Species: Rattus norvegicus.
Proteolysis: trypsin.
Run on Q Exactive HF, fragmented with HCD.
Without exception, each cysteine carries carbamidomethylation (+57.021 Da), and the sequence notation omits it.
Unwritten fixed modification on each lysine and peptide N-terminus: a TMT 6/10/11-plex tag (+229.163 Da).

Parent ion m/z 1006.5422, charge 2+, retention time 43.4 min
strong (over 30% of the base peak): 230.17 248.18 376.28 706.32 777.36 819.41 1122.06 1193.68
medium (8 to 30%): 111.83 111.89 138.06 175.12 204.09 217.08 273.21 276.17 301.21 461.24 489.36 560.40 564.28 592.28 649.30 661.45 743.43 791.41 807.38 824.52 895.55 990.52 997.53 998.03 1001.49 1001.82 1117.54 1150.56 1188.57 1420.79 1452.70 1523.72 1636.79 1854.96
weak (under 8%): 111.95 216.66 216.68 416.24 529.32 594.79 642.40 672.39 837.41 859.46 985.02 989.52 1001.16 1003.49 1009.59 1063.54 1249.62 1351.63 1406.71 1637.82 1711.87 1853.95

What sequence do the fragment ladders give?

Neutral precursor mass: 2011.070 Da, from m/z 1006.5422 at charge 2+.

With water plus a proton (19.018) as the starting point, the y ladder from the C-terminus reads:
y1 376.28: +357.26 = K(+229.16)
y2 489.36: +113.08 = L/I
y3 560.40: +71.04 = A
y4 661.45: +101.05 = T
y5 824.52: +163.07 = Y
y6 895.55: +71.03 = A
y7 1009.59: +114.04 = N
y9 1193.68: +184.09 = perhaps P + S (order unknown)
y? 1420.79: +227.11 = perhaps L/I + N, or Q + V (order unknown)
y? 1711.87: +291.08 = perhaps C(+57.02) + M (order unknown)
MH+ exceeds the last y ion by 300.21, corresponding to A with the terminal +229.16

b series, read from the N-terminus, beginning at a proton (1.007):
b1 301.21: +300.20 = A with the terminal +229.16
b2 461.24: +160.03 = C(+57.02)
b3 592.28: +131.04 = M
b4 649.30: +57.02 = G
b5 706.32: +57.02 = G
b6 819.41: +113.09 = L/I
b8 1003.49: +184.08 = perhaps P + S (order unknown)
b9 1117.54: +114.05 = N
b10 1188.57: +71.03 = A
b11 1351.63: +163.06 = Y
b13 1523.72: +172.09 = perhaps A + T (order unknown)
b14 1636.79: +113.07 = L/I
Final b -> MH+ less water: 357.28 = K(+229.16)

What the steps support is ACMGGL<184.08>NAYTALK; they leave the rest open. Mass does not tell L from I, so L stands for either.

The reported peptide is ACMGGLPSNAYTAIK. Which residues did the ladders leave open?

PS accounts for the 184.08 gap (calc. 184.085).
The whole peptide comes to 2011.064 Da, against 2011.070 measured.

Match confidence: 99%
Peak annotations: cleaved tag (230.17), a1 (273.21), b1 (301.21), y1 (376.28), b2 (461.24), y2 (489.36), y3 (560.40), a3 (564.28), b3 (592.28), b4 (649.30), y4 (661.45), b5 (706.32), a6 (791.41), b6 (819.41), y5 (824.52), y6 (895.55), p-H2O²⁺ (997.53), p-NH3²⁺ (998.03), b8 (1003.49), y7 (1009.59), b9 (1117.54), b10 (1188.57), y9 (1193.68), b11 (1351.63), y12 (1420.79), b13 (1523.72), b14 (1636.79), y14 (1711.87)